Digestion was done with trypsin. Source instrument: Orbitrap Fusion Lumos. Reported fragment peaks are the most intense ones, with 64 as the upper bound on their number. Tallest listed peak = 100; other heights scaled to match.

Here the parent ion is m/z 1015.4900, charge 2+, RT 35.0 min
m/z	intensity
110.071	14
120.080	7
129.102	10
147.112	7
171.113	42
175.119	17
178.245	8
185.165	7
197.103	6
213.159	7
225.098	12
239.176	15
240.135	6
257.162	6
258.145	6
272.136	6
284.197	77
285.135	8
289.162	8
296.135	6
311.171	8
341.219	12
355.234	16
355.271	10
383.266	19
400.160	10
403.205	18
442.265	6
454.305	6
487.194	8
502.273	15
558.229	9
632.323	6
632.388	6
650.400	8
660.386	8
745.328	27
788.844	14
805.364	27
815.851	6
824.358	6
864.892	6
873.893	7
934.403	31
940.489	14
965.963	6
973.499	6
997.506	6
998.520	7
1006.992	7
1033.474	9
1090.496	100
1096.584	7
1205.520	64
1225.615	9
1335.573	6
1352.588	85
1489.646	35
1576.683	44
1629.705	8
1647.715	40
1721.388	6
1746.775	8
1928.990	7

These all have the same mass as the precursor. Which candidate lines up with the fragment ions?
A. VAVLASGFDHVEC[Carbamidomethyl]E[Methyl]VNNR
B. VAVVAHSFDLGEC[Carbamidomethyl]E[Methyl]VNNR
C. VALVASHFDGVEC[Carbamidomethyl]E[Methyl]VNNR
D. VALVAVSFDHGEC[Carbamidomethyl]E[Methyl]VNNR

Option C. Matches (b and y ions) = 20 for A, 10 for B, 27 for C and 19 for D.

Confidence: strong
Labelled peaks:
- 110.071: H immonium
- 120.080: F immonium
- 171.113: b2
- 175.119: y1
- 185.165: int LV-CO
- 197.103: int SH-CO
- 213.159: int LV
- 225.098: int SH
- 240.135: int VAS-H2O
- 258.145: int VAS
- 272.136: y2-NH3
- 284.197: b3
- 285.135: int HF
- 289.162: y2
- 296.135: int ASH
- 355.234: int ALVA
- 355.271: a4
- 383.266: b4
- 400.160: int HFD
- 403.205: y3
- 454.305: b5
- 487.194: int SHFD
- 502.273: y4
- 660.386: b7-H2O
- 745.328: y12^2
- 788.844: y13^2
- 805.364: y6
- 815.851: y14-NH3^2
- 824.358: y14^2
- 864.892: y15-H2O^2
- 873.893: y15^2
- 934.403: y7
- 940.489: b9
- 965.963: y17^2
- 997.506: b10
- 1033.474: y8
- 1090.496: y9
- 1096.584: b11
- 1205.520: y10
- 1225.615: b12
- 1335.573: y11-NH3
- 1352.588: y11
- 1489.646: y12
- 1576.683: y13
- 1629.705: y14-H2O
- 1647.715: y14
- 1746.775: y15